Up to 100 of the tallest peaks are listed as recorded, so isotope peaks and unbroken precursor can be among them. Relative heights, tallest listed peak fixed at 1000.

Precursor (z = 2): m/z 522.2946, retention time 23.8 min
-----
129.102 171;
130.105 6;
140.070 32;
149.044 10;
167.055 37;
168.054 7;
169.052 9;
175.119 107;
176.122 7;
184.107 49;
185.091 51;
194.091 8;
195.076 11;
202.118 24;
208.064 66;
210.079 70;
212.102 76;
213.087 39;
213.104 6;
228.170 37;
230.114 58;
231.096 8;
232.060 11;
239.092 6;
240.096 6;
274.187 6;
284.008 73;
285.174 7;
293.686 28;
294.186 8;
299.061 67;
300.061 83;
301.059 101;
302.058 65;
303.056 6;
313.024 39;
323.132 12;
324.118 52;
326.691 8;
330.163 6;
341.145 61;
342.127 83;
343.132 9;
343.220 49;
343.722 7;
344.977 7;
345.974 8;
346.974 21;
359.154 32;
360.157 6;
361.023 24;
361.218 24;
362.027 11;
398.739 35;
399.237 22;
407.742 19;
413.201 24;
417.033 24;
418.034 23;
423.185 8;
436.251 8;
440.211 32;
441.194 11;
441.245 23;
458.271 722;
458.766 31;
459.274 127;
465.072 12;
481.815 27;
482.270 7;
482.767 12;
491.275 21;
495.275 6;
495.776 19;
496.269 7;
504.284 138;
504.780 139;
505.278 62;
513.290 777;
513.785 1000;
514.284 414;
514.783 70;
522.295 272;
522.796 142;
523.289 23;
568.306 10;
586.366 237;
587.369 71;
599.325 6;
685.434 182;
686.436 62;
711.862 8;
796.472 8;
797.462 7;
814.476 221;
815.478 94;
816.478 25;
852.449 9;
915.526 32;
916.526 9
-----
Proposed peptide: QTEVKPSVR [very high, 99%]
Formula: C44H78N14O15 | Error: -2.4 ppm | Neutral mass: 1042.575 Da | Residues whose order the peaks leave open: none
Peaks accounted for:
175.119 → y1
176.122 → y1 13C
185.091 → int(PS)
202.118 → a2
212.102 → b2-H2O
213.087 → b2-NH3
213.104 → b2-H2O 13C
228.170 → int(VK)
230.114 → b2
231.096 → int(TE)
274.187 → y2
285.174 → y5-NH3(2+)
293.686 → y5(2+)
294.186 → y5(2+) 13C
330.163 → int(TEV)
341.145 → b3-H2O
342.127 → b3-NH3
343.132 → b3-NH3 13C
343.220 → y6(2+)
343.722 → y6(2+) 13C
359.154 → b3
360.157 → b3 13C
361.218 → y3
398.739 → y7-H2O(2+)
399.237 → y7-H2O(2+) 13C
407.742 → y7(2+)
440.211 → b4-H2O
441.194 → b4-NH3
441.245 → y4-NH3
458.271 → y4
459.274 → y4 13C
513.290 → p-H2O(2+)
513.785 → p-NH3(2+)
514.284 → p-NH3(2+) 13C
514.783 → p-NH3(2+) 13C2
522.295 → p(2+)
522.796 → p(2+) 13C
568.306 → b5-H2O
586.366 → y5
587.369 → y5 13C
685.434 → y6
686.436 → y6 13C
796.472 → y7-H2O
814.476 → y7
815.478 → y7 13C
816.478 → y7 13C2
852.449 → b8-NH3
915.526 → y8
916.526 → y8 13C

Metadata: Taxon: Homo sapiens. Frag. method: HCD.